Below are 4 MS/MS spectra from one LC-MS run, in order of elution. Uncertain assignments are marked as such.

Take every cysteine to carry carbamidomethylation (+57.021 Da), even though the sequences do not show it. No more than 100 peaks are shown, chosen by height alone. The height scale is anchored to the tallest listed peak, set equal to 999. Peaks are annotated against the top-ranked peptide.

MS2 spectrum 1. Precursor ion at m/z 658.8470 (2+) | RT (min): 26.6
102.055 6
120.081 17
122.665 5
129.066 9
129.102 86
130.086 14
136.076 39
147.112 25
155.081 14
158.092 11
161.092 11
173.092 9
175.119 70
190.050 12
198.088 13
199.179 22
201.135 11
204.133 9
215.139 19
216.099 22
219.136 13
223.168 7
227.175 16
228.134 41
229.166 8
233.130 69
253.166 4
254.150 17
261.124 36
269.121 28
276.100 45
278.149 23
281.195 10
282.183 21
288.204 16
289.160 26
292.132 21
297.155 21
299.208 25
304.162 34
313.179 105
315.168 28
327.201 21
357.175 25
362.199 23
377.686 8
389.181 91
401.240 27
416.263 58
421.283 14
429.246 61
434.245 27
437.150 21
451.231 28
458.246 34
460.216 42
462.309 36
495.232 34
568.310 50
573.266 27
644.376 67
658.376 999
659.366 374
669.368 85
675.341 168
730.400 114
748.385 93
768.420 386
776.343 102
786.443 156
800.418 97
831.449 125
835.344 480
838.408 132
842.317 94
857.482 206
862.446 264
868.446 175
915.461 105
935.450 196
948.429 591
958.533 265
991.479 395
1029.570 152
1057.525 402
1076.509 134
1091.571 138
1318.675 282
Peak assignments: 129.066 b2, 158.092 y1-17, 175.119 y1, 198.088 b3-18, 216.099 b3, 269.121 b4-18, 288.204 y2, 416.263 y3, 429.246 y8^2, 644.376 y5, 786.443 y7, 857.482 y8, 958.533 y9, 1029.570 y10
Candidate peptides:
1. AGSAATAAALDQLR with an M+1 precursor (90%)
Mods: none; Chemical formula: C54H94N18O20; Organism: Chlamydomonas reinhardtii

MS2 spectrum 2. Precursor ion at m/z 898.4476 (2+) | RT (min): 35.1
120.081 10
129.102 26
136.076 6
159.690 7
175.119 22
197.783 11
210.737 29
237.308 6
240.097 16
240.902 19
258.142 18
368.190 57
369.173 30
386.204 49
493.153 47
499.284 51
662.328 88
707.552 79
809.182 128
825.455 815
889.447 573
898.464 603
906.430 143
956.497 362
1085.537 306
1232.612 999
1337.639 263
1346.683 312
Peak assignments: 120.081 immonium F, 175.119 y1, 258.142 b2, 368.190 b3-18, 369.173 b3-17, 386.204 b3, 499.284 b4, 825.455 y9-64, 889.447 y9, 906.430 b7, 956.497 y10-64, 1085.537 y11-64
Candidate peptides:
1. KEQIFEMPTGGAAIM[+15.9949]R with an M+1 precursor (90%)
Mods: oxidation on M15; Chemical formula: C77H127N21O24S2; Organism: Chlamydomonas reinhardtii

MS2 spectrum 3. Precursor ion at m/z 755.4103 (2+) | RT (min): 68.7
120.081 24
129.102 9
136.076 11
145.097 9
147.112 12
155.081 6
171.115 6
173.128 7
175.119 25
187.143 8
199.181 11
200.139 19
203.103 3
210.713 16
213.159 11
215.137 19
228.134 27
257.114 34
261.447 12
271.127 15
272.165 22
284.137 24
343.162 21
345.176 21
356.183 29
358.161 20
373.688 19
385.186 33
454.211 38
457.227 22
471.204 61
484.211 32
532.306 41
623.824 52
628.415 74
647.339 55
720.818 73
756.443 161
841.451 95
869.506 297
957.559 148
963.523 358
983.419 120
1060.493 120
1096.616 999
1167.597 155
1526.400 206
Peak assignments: 129.102 y1-18, 147.112 y1, 200.139 y2-18, 257.114 b2, 272.165 y3-17, 356.183 b3, 471.204 b4, 869.506 y9
Candidate peptides:
1. [+27.9949]-EVVDAVGPVVVEAAK (40%)

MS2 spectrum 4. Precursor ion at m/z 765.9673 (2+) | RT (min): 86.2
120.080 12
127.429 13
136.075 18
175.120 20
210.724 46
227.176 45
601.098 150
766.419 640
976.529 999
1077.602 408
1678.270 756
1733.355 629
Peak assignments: 175.120 y1, 227.176 b2, 976.529 y9, 1077.602 y10
Candidate peptides:
1. ILLLTPPPVWAPGR with an M+1 precursor (85%)
Mods: none; Chemical formula: C75H120N18O16; Organism: Chlamydomonas reinhardtii

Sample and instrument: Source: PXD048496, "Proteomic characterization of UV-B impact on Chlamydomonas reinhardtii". Sample origin: Chlamydomonas reinhardtii. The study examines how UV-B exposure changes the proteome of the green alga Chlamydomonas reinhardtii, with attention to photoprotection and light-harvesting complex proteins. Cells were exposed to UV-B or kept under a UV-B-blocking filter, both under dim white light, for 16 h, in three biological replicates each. Sample conditions: material: cells, membrane-enriched pellet; treatment: control (UV-B blocked); time: 16 h; medium: High Salt Medium. The digest was prepared with trypsin. Mass spectrometer used: Q Exactive HF.